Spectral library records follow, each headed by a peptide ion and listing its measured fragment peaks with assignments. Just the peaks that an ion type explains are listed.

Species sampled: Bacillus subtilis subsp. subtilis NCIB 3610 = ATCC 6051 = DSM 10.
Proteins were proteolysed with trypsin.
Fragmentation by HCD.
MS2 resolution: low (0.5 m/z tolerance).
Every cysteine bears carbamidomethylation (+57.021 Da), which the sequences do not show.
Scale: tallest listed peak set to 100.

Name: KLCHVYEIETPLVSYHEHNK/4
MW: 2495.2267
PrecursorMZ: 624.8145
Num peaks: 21
261.1 60 y2
270.2 30 b4 2+
380.1 23 y3-H2O
381.1 24 y3-NH3
398.2 50 y3
465.8 79 b7 2+
522.1 54 b8 2+ or b4-NH3
527.1 28 y4
539.1 94 b4
586.7 31 b9 2+
603.3 29 y10-H2O 2+
612.5 100 y10 2+
637.2 29 b10 2+
638.1 87 b5
663.0 52 y11 2+
664.4 38 y5
783.9 25 y13 2+
827.4 28 y6
914.2 96 y7
930.3 39 b7 or y15 2+
1013.4 26 y8
Reliability: high, 99%

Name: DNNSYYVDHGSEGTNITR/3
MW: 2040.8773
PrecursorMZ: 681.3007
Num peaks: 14
216.2 29 b4 2+
230.1 30 b2
276.2 14 y2
344.2 14 b3
431.0 13 b4
536.2 100 y10 2+
594.0 26 y11 2+ or b5
661.2 18 y6
725.0 36 y13 2+
827.3 13 b15 2+
934.3 44 y9 or b17 2+
1071.6 13 y10
1186.6 18 y11
1187.5 15 y11 iso1
Reliability: high, 99%

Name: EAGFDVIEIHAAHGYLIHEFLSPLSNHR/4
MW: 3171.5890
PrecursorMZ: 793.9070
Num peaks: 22
201.0 20 b2
258.1 53 b3
362.2 29 y6 2+
387.2 28 b4-H2O
496.3 24 y4-NH3
502.1 62 b5-H2O
513.3 21 y4
668.9 48 y11 2+
723.3 98 y6
771.7 30 y20 3+
849.9 27 b23 3+
852.4 86 y22 3+
885.4 36 y23 3+
923.6 100 y8
924.5 34 y8 iso1
996.3 33 y17 2+
1031.7 32 y18 2+
1070.5 44 y9
1071.4 26 y9 iso1
1100.0 23 y19 2+
1156.6 34 y20 2+
1199.6 34 y10
Reliability: high, 99%

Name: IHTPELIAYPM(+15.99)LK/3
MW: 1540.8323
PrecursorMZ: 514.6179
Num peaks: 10
251.1 24 b2
352.2 38 b3
407.4 37 y3
504.2 83 y4
578.2 26 b5
646.2 51 y11 2+
667.1 30 y5
691.3 100 b6
738.2 53 y6
739.4 25 y6 iso1
Reliability: high, 98%